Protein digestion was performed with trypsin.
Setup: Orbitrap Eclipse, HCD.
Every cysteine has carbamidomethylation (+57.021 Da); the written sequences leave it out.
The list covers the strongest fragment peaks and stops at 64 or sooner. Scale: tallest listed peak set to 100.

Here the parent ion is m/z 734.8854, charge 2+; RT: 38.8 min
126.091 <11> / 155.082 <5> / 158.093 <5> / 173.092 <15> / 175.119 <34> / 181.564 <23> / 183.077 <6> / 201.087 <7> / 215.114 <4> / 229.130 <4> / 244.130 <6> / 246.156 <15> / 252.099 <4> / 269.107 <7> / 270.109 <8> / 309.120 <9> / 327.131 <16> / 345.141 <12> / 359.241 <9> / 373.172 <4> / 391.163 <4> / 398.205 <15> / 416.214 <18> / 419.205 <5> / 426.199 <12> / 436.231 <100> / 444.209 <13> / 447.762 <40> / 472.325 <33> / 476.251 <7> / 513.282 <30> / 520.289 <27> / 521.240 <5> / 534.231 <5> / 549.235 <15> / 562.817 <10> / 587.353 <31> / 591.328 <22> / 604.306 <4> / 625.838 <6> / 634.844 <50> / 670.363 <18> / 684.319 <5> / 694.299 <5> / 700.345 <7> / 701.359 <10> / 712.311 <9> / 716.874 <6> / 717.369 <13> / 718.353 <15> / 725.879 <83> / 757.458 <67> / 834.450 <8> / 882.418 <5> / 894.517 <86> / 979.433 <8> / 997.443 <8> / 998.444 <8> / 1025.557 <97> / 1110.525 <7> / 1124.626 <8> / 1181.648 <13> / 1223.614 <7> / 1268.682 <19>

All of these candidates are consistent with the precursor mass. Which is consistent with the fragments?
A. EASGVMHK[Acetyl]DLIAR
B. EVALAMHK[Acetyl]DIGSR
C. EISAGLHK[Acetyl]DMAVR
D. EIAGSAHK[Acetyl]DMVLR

Which one? A, EASGVMHK[Acetyl]DLIAR. Count the b and y ions that match: 25 for A, 3 for B, 2 for C and 2 for D.

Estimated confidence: 99%
Identified fragments: y1 175.119, y2 246.156, y3 359.241, y4 472.325, y5 587.353, y6 757.458, y7 894.517, y7(2+) 447.762, y8 1025.557, y8(2+) 513.282, y9 1124.626, y9(2+) 562.817, y10 1181.648, y10(2+) 591.328, y11 1268.682, y11(2+) 634.844, y12(2+) 670.363, b2 201.087, b4 345.141, b5 444.209, b7 712.311, b8 882.418, b9 997.443, b10 1110.525, b11 1223.614, y1-NH3 158.093, y2-NH3 229.130, y11-H2O(2+) 625.838, b2-H2O 183.077, b3-H2O 270.109, b4-H2O 327.131, b5-H2O 426.199, b7-H2O 694.299, b9-H2O 979.433, a2 173.092, a5 416.214, a7 684.319, prec-H2O(2+) 725.879, int SGV 244.130, int MH 269.107, imm. K(ac)-NH3 126.091, b9 iso1 998.444